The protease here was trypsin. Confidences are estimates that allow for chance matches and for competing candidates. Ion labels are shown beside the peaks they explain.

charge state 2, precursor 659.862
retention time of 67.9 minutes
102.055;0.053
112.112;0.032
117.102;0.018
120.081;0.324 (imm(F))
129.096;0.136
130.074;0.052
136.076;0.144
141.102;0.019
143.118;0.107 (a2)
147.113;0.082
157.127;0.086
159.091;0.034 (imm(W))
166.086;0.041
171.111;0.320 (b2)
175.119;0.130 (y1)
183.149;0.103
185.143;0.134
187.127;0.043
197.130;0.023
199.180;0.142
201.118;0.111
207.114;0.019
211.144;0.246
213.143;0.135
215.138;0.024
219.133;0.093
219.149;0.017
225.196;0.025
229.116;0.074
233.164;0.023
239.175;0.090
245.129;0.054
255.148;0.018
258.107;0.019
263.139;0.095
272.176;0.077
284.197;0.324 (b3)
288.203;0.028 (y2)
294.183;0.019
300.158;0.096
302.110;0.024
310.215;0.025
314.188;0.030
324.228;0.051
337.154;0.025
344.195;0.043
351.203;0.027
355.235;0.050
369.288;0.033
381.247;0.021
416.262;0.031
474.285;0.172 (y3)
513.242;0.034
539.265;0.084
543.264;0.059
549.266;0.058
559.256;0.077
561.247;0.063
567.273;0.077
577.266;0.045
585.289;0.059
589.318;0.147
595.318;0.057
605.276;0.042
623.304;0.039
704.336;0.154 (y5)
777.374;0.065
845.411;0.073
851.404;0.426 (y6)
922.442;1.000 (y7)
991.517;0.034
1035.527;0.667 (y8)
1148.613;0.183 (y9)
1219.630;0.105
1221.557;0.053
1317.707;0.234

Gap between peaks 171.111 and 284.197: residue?
gap=113.086; residue=leucine or isoleucine (L/I); residue mass=113.084

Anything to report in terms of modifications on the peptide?
Negative.

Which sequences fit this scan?
VAIIAFDDWIR (99%)

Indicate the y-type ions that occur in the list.
y1, y2, y3, y5, y6, y7, y8 and y9.